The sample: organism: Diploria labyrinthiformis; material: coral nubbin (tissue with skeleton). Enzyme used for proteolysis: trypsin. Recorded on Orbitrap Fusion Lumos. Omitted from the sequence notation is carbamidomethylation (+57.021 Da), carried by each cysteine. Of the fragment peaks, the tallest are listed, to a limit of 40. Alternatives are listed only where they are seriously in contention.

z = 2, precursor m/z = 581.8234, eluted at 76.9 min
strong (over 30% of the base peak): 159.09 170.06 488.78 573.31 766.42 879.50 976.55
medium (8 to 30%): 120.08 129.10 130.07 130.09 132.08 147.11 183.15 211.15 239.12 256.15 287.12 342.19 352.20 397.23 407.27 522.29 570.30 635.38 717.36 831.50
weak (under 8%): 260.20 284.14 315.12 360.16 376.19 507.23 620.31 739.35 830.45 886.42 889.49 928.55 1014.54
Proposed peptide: WPLMLN(deam)FLK
Confidence in the match: 99%
Precursor mass error: +5.7 ppm | Backbone bonds with an ion: 8 of 8 | Order not shown by the fragments: none
Fragment annotation: immonium F = 120.08 | y1-H2O = 129.10 | y1-NH3 = 130.09 | y1 = 147.11 | immonium W = 159.09 | internal PL-CO = 183.15 | internal PL = 211.15 | a2 = 256.15 | y2 = 260.20 | b2 = 284.14 | internal PLM = 342.19 | internal MLN(deam) = 360.16 | internal LN(deam)F = 376.19 | b3 = 397.23 | y3 = 407.27 | y8²⁺ = 488.78 | internal MLN(deam)F = 507.23 | y4 = 522.29 | internal PLMLN(deam) = 570.30 | parent-NH3²⁺ = 573.31 | y5 = 635.38 | internal PLMLN(deam)F = 717.36 | b6-NH3 = 739.35 | y6 = 766.42 | y7 = 879.50 | b7-NH3 = 886.42 | y8 = 976.55